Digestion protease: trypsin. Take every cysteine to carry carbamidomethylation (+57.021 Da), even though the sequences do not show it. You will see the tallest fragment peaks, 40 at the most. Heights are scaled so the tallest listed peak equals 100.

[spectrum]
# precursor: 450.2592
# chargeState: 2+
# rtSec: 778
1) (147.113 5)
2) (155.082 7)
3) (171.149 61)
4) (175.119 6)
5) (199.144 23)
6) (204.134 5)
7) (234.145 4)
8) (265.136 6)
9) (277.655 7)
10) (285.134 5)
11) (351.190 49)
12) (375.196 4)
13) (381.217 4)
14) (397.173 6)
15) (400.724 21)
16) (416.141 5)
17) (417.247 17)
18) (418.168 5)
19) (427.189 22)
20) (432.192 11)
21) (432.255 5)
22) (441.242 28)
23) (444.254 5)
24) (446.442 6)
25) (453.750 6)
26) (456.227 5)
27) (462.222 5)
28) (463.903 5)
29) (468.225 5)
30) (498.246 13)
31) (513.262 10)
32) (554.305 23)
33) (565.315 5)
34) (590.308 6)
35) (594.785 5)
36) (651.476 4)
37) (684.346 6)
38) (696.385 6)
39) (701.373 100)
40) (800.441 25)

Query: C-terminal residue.
Lysine, written K.

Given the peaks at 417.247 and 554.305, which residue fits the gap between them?
The match is histidine (H): gap 137.058, residue mass 137.059.

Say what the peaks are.
147.11 -> y1 +K, 204.13 -> y2 +G, 417.25 -> y4 +NV, 554.31 -> y5 +H, 277.66 -> y5²⁺, 701.37 -> y6 +F, 351.19 -> y6²⁺, 800.44 -> y7 +V, 400.72 -> y7²⁺, 199.14 -> b2 +VV, 696.39 -> b6, 684.35 -> y6-NH3, 171.15 -> a2, 285.13 -> FH internal, 498.25 -> VFHN internal

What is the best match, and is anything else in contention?
VVFHNVGK
Confidence in the match: 99%
Other candidates: none found

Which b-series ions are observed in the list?
b2 and b6.